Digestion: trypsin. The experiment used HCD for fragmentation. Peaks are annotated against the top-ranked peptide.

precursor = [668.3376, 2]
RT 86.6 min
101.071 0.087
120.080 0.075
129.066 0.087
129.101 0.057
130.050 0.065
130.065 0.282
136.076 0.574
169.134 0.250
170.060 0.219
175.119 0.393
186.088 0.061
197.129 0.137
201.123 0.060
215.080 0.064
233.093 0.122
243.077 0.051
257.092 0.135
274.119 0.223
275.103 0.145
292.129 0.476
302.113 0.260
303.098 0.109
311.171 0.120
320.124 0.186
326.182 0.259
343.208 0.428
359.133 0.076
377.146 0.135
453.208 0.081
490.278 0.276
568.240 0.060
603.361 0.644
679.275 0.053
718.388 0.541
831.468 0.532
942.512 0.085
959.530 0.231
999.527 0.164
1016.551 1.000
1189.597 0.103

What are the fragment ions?
175.119 = y_1 +R, 343.208 = y_3 +PA, 490.278 = y_4 +F, 603.361 = y_5 +I, 718.388 = y_6 +D, 831.468 = y_7 +L, 959.530 = y_8 +Q, 1016.551 = y_9 +G, 320.124 = b_2 +[Acetyl]-NY, 377.146 = b_3 +G, 326.182 = y_3-NH3, 942.512 = y_8-NH3, 999.527 = y_9-NH3, 302.113 = b_2-H2O, 303.098 = b_2-NH3, 359.133 = b_3-H2O, 129.066 = a_1, 292.129 = a_2, 186.088 = int(GQ), 101.071 = imm(Q), 120.080 = imm(F), 136.076 = imm(Y)

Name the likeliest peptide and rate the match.
[Acetyl]-NYGQLDIFPAR
Est. probability: 0.99

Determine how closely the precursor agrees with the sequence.
Calculated m/z: 668.3382; error: -0.9 ppm.

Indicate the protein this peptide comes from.
Mucin-1 (MUC1, P15941), residues 1190 to 1200.

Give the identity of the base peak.
m/z 1016.551 is due to y_9, that is, the last 9 residues (GQLDIFPAR), charge 1+.